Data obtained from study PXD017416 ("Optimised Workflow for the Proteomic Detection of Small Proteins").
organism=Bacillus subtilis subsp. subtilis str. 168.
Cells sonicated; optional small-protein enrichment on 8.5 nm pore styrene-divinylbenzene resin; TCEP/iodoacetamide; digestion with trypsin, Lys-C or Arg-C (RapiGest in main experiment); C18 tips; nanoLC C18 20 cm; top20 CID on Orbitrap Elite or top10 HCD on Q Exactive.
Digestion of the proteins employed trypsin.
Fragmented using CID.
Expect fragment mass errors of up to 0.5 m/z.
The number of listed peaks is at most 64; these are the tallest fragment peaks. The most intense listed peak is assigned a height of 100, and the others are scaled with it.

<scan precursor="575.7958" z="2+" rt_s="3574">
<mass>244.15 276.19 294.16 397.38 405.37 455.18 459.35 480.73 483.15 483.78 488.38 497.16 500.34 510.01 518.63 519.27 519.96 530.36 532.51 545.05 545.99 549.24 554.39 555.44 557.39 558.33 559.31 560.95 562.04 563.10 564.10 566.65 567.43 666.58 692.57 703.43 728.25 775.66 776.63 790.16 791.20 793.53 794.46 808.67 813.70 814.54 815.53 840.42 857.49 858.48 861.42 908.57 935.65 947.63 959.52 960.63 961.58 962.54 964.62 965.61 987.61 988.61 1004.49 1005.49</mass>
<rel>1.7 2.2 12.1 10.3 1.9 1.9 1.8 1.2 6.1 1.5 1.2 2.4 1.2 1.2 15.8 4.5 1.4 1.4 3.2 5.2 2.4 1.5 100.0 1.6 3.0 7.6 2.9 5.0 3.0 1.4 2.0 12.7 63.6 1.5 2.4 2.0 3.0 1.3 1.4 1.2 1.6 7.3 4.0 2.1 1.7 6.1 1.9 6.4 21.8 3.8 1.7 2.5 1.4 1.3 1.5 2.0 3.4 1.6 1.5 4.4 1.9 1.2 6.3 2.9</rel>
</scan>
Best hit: [Carbamyl]-AAGDTLREFK, probability 90%
Explained intensity: 57%
Bonds covered: 8 of 9
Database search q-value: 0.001
Protein match: Sec-independent protein translocase protein TatAy (tatAy, O05522)
Species: Bacillus subtilis
Neutral mass: 1149.577 Da
Marked peaks:
- y2-H2O, 276.19
- y2, 294.16
- y6^2+, 397.38
- y9^2+, 518.63
- b6-H2O, 554.39
- b6-H2O 13C, 555.44
- parent-H2O^2+, 566.65
- y5, 692.57
- b7, 728.25
- y6, 793.53
- y6 13C, 794.46
- b8-NH3, 840.42
- b8, 857.49
- b8 13C, 858.48
- y7, 908.57
- y8, 965.61
- b9, 1004.49
- b9 13C, 1005.49